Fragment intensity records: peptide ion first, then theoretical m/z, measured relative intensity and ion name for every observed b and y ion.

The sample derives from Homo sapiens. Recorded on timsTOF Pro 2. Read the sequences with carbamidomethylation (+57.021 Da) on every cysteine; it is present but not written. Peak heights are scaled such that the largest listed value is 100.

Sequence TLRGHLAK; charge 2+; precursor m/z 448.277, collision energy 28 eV
218.150 10 y2
331.234 12 y3
371.240 2 b3
428.262 16 b4
468.293 6 y4
525.314 8 y5
565.320 100 b5
678.405 49 b6
681.415 11 y6
749.442 25 b7
794.500 7 y7

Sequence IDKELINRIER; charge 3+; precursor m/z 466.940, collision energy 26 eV
229.118 12 b2
400.741 15 y6 2+
417.246 9 y3
457.283 24 y7 2+
486.256 7 b4
491.788 13 b8 2+
521.804 58 y8 2+
573.347 10 y4
585.851 52 y9 2+
599.340 3 b5
612.851 7 b10 2+
643.365 100 y10 2+
687.390 13 y5
800.474 10 y6
913.558 9 y7
982.568 6 b8
1042.600 2 y8

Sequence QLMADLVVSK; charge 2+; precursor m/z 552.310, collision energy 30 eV
234.145 26 y2
373.190 41 b3
432.282 5 y4
545.366 26 y5
660.393 24 y6
731.430 100 y7
771.407 11 b7
862.470 76 y8
957.507 21 b9
975.554 50 y9

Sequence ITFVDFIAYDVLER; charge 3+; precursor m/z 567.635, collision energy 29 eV
417.246 61 y3
516.314 23 y4
631.341 100 y5
723.371 12 b6
794.404 72 y6
794.406 65 y13 2+
865.441 66 y7

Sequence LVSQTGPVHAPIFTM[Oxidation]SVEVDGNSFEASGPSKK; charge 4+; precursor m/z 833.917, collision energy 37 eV
213.160 55 b2
300.192 52 b3
337.695 39 y7 2+
428.250 32 b4
460.253 57 b9 2+
475.751 10 y9 2+
516.314 18 y5
519.267 33 y10 2+
529.298 8 b5
576.288 60 y11 2+
586.320 40 b6
600.840 46 b12 2+
603.346 95 y6
604.799 98 y12 2+
662.312 44 y13 2+
674.375 37 b13 2+
674.383 100 y7
711.847 73 y14 2+
724.898 36 b14 2+
776.368 52 y15 2+
798.416 41 b15 2+
803.426 38 y8
825.902 57 y16 2+
869.418 57 y17 2+
891.466 42 b17 2+
942.936 38 y18 2+
950.494 47 y9
990.537 44 b10
993.460 52 y19 2+
1037.526 18 y10
1063.035 50 b20 2+
1066.994 36 y20 2+
1151.569 9 y11
1172.062 66 y22 2+
1207.581 18 y23 2+
1208.591 37 y12
1276.110 34 y24 2+
1323.618 18 y13
1325.645 16 y25 2+
1330.139 8 b25 2+
1422.686 31 y14
1551.729 8 y15

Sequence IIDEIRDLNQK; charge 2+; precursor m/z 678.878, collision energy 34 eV
227.175 65 b2
342.202 44 b3
471.245 42 b4
502.298 62 y4
584.329 44 b5
617.325 35 y5
773.426 43 y6
855.457 52 b7
886.510 59 y7
968.541 73 b8
1015.553 11 y8
1082.584 23 b9
1130.580 100 y9
1210.643 48 b10
1243.664 42 y10

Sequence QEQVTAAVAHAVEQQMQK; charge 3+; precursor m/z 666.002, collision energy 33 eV
258.108 40 b2
406.212 28 y3
518.265 7 b10 2+
534.270 44 y4
549.772 54 y9 2+
586.283 48 b5
603.317 41 b12 2+
634.824 33 y11 2+
657.320 45 b6
662.329 6 y5
670.343 33 y12 2+
705.862 77 y13 2+
728.357 28 b7
756.385 100 y14 2+
791.372 19 y6
795.897 53 b15 2+
805.920 40 y15 2+
827.426 28 b8
861.417 46 b16 2+
869.949 77 y16 2+
890.440 42 y7
934.470 43 y17 2+
961.477 49 y8
1098.536 25 y9
1106.559 24 b11
1169.573 7 y10

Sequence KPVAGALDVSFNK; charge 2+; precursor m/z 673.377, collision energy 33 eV
226.155 47 b2
261.156 74 y2
325.223 51 b3
396.261 48 b4
408.224 57 y3
453.282 19 b5
495.256 68 y4
524.319 40 b6
594.325 77 y5
637.403 40 b7
709.352 45 y6
752.430 100 b8
822.436 40 y7
851.499 62 b9
893.473 39 y8
938.531 39 b10
950.494 54 y9
1021.531 29 y10
1085.599 43 b11
1120.600 19 y11
1199.642 40 b12
1217.652 60 y12

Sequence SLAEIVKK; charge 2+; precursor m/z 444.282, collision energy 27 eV
201.123 11 b2
272.160 13 b3
275.208 3 y2
374.276 7 y3
401.203 6 b4
487.360 2 y4
514.287 2 b5
613.356 5 b6
616.403 19 y5
687.440 100 y6
741.451 4 b7
800.524 3 y7

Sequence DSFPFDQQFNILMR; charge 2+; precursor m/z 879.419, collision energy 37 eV
306.159 100 y2
419.243 74 y3
447.187 56 b4
532.328 61 y4
594.256 31 b5
646.370 53 y5
709.283 80 b6
793.439 47 y6
837.341 14 b7
921.497 33 y7
965.400 66 b8
1049.556 58 y8
1112.468 13 b9
1164.583 58 y9
1226.511 95 b10
1311.651 26 y10
1339.595 60 b11
1408.704 94 y11

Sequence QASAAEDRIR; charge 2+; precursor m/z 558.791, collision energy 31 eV
287.135 14 b3
358.172 12 b4
429.209 59 b5
444.304 47 y3
558.252 22 b6
559.331 77 y4
673.279 100 b7
759.411 76 y6
829.380 83 b8
830.448 46 y7
917.480 55 y8
942.464 26 b9
988.517 52 y9

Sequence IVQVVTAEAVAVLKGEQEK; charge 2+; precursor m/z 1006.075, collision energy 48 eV
341.218 100 b3
440.287 33 b4
539.355 50 b5
590.278 74 y5
640.403 65 b6
711.440 18 b7
718.373 33 y6
831.457 33 y7
840.483 35 b8
911.520 45 b9
930.525 34 y8
1001.563 17 y9
1010.588 31 b10
1081.625 46 b11
1171.668 35 y11
1180.694 9 b12
1293.778 9 b13
1300.711 17 y12
1371.748 92 y13
1472.796 21 y14
1571.864 25 y15

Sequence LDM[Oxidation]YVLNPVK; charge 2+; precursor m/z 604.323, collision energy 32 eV
229.118 100 b2
343.234 41 y3
376.154 25 b3
457.277 42 y4
570.361 54 y5
638.285 30 b5
669.429 60 y6
751.370 10 b6
832.493 53 y7
865.412 86 b7
979.528 41 y8
1094.555 46 y9

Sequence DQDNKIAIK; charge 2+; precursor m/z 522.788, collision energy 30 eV
444.318 100 y4
572.413 97 y5
601.258 94 b5
686.456 60 y6
714.342 34 b6
785.379 63 b7
801.483 60 y7
898.463 57 b8